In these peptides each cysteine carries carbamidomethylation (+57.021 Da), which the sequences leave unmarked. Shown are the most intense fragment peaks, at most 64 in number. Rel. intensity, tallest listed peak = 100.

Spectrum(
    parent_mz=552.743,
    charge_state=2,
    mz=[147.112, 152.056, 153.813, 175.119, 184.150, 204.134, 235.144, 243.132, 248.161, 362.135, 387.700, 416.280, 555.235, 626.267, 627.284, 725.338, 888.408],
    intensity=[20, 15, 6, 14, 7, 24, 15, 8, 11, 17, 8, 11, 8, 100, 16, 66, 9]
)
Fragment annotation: {"y1": 175.119, "y4": 555.235, "y5": 626.267, "y6": 725.338, "y7": 888.408, "b3-H2O": 362.135}
Peptide call: DTYVACYGR (prob. 99%)
Theoretical neutral mass: 1103.4706 Da
Share of listed intensity explained: 60%
Cleavages seen: 5 of 8
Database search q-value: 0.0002
Neutral mass: 1103.471 Da

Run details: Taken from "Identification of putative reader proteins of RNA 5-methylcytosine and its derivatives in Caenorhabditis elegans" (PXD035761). The origin of the sample is Caenorhabditis elegans. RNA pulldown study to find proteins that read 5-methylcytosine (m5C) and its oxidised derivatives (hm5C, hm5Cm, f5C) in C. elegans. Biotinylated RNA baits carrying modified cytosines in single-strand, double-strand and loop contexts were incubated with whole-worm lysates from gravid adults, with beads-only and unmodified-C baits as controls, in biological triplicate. Recorded for this sample: material: whole worm lysate, RNA bait pulldown; time: gravid adult; medium: NGM plates with E. coli HB101. Proteolysis: trypsin. Measurements were performed with Q Exactive as the instrument. Peaks come from MaxQuant's processed lists, in which most multiply charged fragments are given as 1+.